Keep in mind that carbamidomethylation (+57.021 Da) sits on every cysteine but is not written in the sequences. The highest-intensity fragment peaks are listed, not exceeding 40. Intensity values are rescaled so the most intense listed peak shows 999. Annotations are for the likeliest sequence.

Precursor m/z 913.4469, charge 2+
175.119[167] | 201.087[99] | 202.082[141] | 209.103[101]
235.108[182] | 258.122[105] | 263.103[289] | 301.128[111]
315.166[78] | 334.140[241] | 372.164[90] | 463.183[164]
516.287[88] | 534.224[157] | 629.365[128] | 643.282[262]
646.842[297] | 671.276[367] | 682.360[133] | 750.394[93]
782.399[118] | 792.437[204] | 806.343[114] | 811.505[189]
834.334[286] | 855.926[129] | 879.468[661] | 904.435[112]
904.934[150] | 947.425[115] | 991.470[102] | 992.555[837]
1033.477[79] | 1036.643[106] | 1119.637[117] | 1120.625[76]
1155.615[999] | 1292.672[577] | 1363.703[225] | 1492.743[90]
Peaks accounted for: 175.119 y1 +R; 516.287 y4 +NNL; 629.365 y5 +L; 792.437 y6 +Y; 879.468 y7 +S; 992.555 y8 +L; 1155.615 y9 +Y; 1292.672 y10 +H; 646.842 y10(2+); 1363.703 y11 +A; 682.360 y11(2+); 1492.743 y12 +E; 782.399 y13(2+) +A; 855.926 y14(2+) +F; 263.103 b2 +DF; 334.140 b3 +A; 463.183 b4 +E; 534.224 b5 +A; 671.276 b6 +H; 834.334 b7 +Y; 947.425 b8 +L; 235.108 a2; 643.282 a6; 806.343 a7; 904.435 p-H2O(2+); 904.934 p-NH3(2+); 201.087 internal AE; 209.103 internal AH; 301.128 internal HY; 372.164 internal AHY
Match: DFAEAHYLSYLNNLR, firm, 99%
PTMs: none; Elemental formula: C83H120N22O25; Calculated mass: 1824.8795 Da; Error: -0.1 ppm; Matched intensity: 87%; Taxon: Homo sapiens; Precursor neutral mass: 1824.879 Da

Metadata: The sample is from Homo sapiens. Experimental condition: run type: fraction series; strain: Hep3B; material: cells; health: hepatocellular carcinoma; method: Q Exactive, data-dependent LC-MS/MS; fraction: fraction 11. Fragmentation by HCD.